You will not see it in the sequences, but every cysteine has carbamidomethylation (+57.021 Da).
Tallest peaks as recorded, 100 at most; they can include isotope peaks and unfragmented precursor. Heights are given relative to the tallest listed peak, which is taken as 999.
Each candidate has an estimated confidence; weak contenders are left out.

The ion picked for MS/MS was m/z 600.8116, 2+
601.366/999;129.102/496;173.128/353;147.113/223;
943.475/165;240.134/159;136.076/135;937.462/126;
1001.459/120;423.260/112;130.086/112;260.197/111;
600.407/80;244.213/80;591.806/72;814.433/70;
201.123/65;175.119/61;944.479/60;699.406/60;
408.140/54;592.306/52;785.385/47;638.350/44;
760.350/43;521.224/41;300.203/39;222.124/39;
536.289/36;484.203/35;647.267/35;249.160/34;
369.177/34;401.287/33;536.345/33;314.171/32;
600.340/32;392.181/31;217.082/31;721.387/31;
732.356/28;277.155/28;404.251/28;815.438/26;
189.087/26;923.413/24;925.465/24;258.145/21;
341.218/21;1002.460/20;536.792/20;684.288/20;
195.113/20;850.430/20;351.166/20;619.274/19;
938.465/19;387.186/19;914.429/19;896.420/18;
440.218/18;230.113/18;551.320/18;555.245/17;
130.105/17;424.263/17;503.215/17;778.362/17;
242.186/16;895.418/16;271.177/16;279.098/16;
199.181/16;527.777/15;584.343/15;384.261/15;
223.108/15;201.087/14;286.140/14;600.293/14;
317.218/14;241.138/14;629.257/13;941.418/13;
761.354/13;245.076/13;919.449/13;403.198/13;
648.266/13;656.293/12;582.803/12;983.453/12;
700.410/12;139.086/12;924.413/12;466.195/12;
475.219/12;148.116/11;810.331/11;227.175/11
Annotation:
* 147.113 = y1 +K
* 260.197 = y2 +L
* 423.260 = y3 +Y
* 536.345 = y4 +I
* 699.406 = y5 +Y
* 814.433 = y6 +D
* 943.475 = y7 +E
* 536.289 = y8^2+ +K
* 258.145 = b2 +EK
* 387.186 = b3 +E
* 778.362 = b6 +DYI
* 941.418 = b7 +Y
* 129.102 = y1-H2O
* 130.086 = y1-NH3
* 242.186 = y2-H2O
* 925.465 = y7-H2O
* 527.777 = y8-NH3^2+
* 240.134 = b2-H2O
* 369.177 = b3-H2O
* 484.203 = b4-H2O
* 647.267 = b5-H2O
* 760.350 = b6-H2O
* 923.413 = b7-H2O
* 591.806 = precursor-H2O^2+
* 392.181 = DYI internal
* 408.140 = EDY internal
* 440.218 = YIY internal
* 521.224 = EDYI internal
* 555.245 = DYIY internal
* 136.076 = immonium Y
* 130.105 = y1-H2O M+1
* 148.116 = y1 M+1
* 241.138 = b2-H2O M+1
* 424.263 = y3 M+1
* 536.792 = y8^2+ M+1
* 592.306 = precursor-H2O^2+ M+1
* 648.266 = b5-H2O M+1
* 700.410 = y5 M+1
* 761.354 = b6-H2O M+1
* 815.438 = y6 M+1
* 924.413 = b7-H2O M+1
* 944.479 = y7 M+1
Top hit: EKEDYIYLK
Match confidence: very high
Alternatives: -
Modifications: none
Mass error: +1.0 ppm
Explained intensity: 46%
Bond coverage: 8 of 8
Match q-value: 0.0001
Source protein: UDP-glucose:glycoprotein glucosyltransferase, putative (EHI_015280, C4M0W6)
Location: 215-223
Organism: Entamoeba histolytica
Observed mass: 1199.609 Da
Order not shown by the fragments: none
Apparently also in the isolation window: SISEM[+15.9949]SFGTVK, charge 2, m/z 601.29; its peaks: b2 201.123, y4 404.251, y5 551.320, y6 638.350, y7 785.385, y8 914.429, y9 1001.459

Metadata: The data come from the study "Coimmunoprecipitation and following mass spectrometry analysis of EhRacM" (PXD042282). Species: Entamoeba histolytica HM-1:IMSS. Proteins were cut into peptides with trypsin. The mass spectrometer used for acquisition was Orbitrap Fusion Lumos.